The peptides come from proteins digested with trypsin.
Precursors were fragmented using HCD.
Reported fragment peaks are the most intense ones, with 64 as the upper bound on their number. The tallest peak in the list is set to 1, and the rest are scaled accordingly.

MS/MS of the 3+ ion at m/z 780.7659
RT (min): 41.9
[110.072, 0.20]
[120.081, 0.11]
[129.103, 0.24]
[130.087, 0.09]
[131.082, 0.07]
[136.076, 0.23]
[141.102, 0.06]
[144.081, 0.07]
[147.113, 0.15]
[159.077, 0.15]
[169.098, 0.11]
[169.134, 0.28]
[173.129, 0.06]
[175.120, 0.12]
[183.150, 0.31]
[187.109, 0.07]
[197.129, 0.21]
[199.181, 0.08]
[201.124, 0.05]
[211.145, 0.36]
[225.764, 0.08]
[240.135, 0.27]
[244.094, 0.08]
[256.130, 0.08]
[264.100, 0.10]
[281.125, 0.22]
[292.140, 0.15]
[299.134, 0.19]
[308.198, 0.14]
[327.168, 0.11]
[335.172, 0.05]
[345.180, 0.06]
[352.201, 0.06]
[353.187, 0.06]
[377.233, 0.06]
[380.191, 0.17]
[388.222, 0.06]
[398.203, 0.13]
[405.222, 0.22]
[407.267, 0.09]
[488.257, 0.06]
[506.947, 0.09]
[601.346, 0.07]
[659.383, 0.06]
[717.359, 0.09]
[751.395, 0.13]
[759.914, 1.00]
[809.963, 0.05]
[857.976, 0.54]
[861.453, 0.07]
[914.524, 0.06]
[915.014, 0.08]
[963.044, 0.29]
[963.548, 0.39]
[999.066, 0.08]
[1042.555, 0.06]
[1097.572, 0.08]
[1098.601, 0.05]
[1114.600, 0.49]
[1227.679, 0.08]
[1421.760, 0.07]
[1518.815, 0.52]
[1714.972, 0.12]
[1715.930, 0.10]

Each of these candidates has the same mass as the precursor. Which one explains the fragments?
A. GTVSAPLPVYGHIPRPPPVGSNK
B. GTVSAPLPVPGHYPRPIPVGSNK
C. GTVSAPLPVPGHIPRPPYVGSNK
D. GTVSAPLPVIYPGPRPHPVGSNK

It's C: GTVSAPLPVPGHIPRPPYVGSNK.

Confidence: near certain, 99%
What each peak is:
imm H: 110.072
y_1-H2O: 129.103
y_1-NH3: 130.087
y_2^2+: 131.082
imm Y: 136.076
internal AP-CO: 141.102
y_1: 147.113
b_2: 159.077
internal AP: 169.098
internal PV-CO: 169.134
internal TV-CO: 173.129
internal PL-CO: 183.150
internal VS: 187.109
internal PV: 197.129
internal TV: 201.124
internal PL: 211.145
b_3-H2O: 240.135
internal SAP: 256.130
internal PGH: 292.140
internal PLP: 308.198
b_4-H2O: 327.168
b_4: 345.180
b_5-H2O: 398.203
internal PLPV: 407.267
internal PVPGHI: 601.346
y_14-NH3^2+: 751.395
y_14^2+: 759.914
y_16^2+: 857.976
y_8: 861.453
y_17^2+: 914.524
y_18^2+: 963.044
y_18^2+ iso1: 963.548
b_22^2+: 1097.572
y_10: 1114.600
y_11: 1227.679
y_13: 1421.760
y_14: 1518.815
y_16: 1714.972